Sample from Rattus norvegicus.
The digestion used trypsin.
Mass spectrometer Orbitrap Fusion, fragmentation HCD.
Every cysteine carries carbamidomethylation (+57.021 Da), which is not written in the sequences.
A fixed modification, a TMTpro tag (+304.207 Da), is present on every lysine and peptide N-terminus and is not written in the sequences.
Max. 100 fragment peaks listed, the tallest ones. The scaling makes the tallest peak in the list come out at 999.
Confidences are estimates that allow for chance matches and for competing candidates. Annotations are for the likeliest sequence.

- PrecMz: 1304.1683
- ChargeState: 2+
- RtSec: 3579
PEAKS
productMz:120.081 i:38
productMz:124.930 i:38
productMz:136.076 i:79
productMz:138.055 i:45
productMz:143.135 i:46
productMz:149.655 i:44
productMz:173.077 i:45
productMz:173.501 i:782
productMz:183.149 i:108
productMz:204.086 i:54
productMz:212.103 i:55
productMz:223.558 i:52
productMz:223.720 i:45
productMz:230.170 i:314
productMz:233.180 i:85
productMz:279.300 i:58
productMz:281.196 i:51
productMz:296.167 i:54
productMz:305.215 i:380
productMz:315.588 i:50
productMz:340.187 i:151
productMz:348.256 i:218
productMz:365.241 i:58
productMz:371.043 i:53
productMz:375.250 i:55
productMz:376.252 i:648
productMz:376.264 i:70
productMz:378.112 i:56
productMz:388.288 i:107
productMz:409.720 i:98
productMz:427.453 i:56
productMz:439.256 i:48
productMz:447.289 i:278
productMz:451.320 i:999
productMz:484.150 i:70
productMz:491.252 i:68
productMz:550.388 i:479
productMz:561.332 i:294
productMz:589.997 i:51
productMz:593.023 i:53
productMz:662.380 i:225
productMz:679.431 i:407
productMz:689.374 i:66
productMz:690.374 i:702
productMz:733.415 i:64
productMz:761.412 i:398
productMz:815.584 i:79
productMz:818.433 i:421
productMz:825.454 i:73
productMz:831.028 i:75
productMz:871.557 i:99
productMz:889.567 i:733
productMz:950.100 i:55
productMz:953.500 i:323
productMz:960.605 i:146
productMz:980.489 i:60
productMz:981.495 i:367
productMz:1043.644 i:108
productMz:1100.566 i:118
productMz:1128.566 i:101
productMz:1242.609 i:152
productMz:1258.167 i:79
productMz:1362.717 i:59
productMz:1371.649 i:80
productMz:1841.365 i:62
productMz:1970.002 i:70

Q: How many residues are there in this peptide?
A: Residues: 18.

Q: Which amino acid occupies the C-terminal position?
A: Lysine, K.

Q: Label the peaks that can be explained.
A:
451.320: y1
550.388: y2
679.431: y3
889.567: y5
960.605: y6
376.252: b1
447.289: b2
561.332: b3
690.374: b4
761.412: b5
818.433: b6
981.495: b7
1128.566: b8
1242.609: b9
1371.649: b10
871.557: y5-18
1043.644: y7-64
348.256: a1
662.380: a4
733.415: a5
953.500: a7
1100.566: a8
340.187: int. PIE
439.256: int. PIEV
120.081: imm F
136.076: imm Y
305.215: whole tag

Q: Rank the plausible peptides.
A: AANEAGYFNEEM[Oxidation]APIEVK
Confidence: 99%
Runners-up: -

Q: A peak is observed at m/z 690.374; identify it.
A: m/z 690.374 represents b4, namely the first 4 residues (AANE), charge 1+.

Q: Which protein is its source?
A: 3-ketoacyl-CoA thiolase, mitochondrial (Acaa2, P13437), residues 192 to 209.

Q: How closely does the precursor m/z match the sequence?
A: Compared with the calculated m/z (1304.1665), the error amounts to +1.4 ppm.